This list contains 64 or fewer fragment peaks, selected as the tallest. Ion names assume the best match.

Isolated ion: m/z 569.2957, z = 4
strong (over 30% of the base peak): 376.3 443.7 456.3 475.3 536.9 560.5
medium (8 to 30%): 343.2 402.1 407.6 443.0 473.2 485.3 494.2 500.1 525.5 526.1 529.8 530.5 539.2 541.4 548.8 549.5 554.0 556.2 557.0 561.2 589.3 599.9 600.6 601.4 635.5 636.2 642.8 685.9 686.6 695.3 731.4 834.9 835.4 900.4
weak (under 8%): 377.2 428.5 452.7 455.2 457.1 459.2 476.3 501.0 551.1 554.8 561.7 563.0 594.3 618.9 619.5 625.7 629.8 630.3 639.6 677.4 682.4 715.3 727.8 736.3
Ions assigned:
376.3 y1
377.2 y1 M+1
402.1 b4
443.7 b10-H2O²⁺ or y6²⁺
452.7 b10²⁺
455.2 b5-H2O
473.2 b5
475.3 y2
476.3 y2 M+1
549.5 y8²⁺
589.3 b13²⁺ or y3-NH3
599.9 y9²⁺
635.5 y10²⁺
677.4 y4
685.9 y11²⁺
695.3 b15²⁺
834.9 b18²⁺
900.4 b19²⁺
Best match: TNDAAGDGTTTATVLAHAMVK(+229.16) 99%
Precursor mass error: +0.5 ppm; Share of listed intensity explained: 25%; Backbone bonds with an ion: 11 of 20; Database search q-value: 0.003

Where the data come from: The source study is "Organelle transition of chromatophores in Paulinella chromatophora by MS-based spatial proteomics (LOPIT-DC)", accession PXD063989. Material from Paulinella chromatophora was analysed. Sample conditions: material: cells; channels: 10 differential centrifugation fractions plus whole cell lysate. Enzyme: trypsin. Data were collected with CID fragmentation on Orbitrap Fusion Lumos. Expect fragment mass errors of up to 0.5 m/z.